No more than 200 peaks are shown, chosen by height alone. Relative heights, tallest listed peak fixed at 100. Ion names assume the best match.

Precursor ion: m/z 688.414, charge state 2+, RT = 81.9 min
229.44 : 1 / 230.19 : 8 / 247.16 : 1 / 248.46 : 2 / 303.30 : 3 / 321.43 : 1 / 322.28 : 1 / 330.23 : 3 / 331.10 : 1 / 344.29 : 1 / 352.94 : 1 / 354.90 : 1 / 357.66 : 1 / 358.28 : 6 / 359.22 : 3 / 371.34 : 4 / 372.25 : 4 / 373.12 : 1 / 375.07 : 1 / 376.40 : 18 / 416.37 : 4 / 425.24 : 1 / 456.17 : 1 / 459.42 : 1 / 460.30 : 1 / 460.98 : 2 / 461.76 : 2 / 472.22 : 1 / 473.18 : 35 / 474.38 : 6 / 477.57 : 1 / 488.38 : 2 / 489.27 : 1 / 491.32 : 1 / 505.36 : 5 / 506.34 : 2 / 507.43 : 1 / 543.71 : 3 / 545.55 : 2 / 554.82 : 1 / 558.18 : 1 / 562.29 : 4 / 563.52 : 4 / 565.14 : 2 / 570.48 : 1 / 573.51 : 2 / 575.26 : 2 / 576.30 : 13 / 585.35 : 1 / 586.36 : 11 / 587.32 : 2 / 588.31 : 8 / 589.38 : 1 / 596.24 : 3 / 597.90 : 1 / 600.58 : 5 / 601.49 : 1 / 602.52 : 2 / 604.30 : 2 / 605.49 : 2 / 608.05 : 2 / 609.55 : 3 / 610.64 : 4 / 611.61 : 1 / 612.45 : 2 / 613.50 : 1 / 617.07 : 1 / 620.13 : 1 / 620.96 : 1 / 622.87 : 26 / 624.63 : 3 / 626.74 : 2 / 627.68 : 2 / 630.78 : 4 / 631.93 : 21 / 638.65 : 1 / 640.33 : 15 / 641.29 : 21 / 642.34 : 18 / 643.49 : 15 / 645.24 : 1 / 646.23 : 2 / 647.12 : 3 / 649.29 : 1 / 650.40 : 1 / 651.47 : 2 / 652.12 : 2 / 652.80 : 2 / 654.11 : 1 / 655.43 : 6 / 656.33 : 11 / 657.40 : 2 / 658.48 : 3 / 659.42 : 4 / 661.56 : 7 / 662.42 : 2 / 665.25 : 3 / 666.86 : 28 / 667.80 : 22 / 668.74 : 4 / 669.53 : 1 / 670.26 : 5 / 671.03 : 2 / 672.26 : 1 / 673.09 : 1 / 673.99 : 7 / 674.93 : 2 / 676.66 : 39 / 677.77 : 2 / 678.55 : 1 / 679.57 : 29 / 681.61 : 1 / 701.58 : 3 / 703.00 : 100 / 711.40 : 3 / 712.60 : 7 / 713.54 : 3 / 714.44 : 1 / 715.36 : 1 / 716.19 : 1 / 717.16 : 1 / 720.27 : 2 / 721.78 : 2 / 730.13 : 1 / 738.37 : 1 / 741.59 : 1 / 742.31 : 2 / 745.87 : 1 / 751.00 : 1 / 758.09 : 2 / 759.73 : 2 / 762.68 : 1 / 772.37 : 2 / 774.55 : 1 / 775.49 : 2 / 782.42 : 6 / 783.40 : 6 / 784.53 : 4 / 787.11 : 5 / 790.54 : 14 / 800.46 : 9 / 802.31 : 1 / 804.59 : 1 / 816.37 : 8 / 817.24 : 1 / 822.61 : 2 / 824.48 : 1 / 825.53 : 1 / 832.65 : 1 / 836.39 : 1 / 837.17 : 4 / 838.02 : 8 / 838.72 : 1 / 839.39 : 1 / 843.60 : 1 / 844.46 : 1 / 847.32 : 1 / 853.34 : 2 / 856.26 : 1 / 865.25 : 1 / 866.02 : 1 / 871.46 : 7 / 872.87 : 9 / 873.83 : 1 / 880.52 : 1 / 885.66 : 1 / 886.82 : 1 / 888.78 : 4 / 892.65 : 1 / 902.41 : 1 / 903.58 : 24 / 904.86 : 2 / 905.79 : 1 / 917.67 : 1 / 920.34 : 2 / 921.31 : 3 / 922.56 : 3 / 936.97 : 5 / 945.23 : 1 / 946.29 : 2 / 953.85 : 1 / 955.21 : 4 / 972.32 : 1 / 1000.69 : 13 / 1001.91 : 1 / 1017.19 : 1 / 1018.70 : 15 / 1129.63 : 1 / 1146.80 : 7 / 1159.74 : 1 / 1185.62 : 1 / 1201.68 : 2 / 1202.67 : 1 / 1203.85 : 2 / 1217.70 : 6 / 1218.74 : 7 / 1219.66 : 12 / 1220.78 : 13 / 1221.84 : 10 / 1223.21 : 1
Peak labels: 330.23 (a1+); 376.40 (y1+); 473.18 (b2+); 474.38 (b2+ M+1); 505.36 (y2+); 506.34 (y2+ M+1); 576.30 (y3+); 586.36 (b3+); 587.32 (b3+ M+1); 679.57 (parent-H2O++); 782.42 (b5-H2O+); 783.40 (b5-NH3+); 784.53 (b5-NH3+ M+1); 790.54 (y5+); 800.46 (b5+); 871.46 (b6+); 903.58 (y6+); 1000.69 (b7+ or y7-H2O+); 1018.70 (y7+)
Best match: [+229.1629]-QDLTLAEK[+229.1629] (98%)
Elemental formula: C55[13C]8H108N12[15N]2O19 | Calculated mass: 1374.8124 Da | Share of listed intensity explained: 24% | Bond coverage: 6 of 7 | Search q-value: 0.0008 | Observed mass: 1374.813 Da | Residues whose order the peaks leave open: T4-L5

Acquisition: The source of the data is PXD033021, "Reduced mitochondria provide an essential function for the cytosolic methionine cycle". Species sampled: Paratrimastix pyriformis. Sample conditions: material: cells; tmt channels: differential centrifugation subcellular fractions (LOPIT). Digestion protease: trypsin. Fragmentation: CID; instrument: Orbitrap Fusion. Fragment tolerance: 0.5 m/z.